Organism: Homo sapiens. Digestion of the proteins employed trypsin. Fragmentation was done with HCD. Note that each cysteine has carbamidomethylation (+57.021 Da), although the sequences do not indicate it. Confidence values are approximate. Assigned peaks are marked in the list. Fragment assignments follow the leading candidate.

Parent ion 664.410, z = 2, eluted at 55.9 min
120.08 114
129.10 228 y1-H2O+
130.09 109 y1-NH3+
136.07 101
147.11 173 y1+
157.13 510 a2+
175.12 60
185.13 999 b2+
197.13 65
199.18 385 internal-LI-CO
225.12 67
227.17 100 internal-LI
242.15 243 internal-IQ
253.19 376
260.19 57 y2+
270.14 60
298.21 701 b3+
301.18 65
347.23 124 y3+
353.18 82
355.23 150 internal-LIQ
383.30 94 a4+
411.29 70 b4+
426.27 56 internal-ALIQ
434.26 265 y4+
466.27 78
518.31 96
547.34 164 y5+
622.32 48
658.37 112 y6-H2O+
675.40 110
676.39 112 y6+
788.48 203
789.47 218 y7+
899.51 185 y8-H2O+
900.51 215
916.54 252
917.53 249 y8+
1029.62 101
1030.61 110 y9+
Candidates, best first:
1. LALIQLQ[Deamidated]ISSIK 50%
2. LALIQ[Deamidated]LQISSIK 45%
Protein: Omega-amidase NIT2 (NIT2, Q9NQR4) | Protein positions: 6-17 | Precursor neutral mass: 1326.805 Da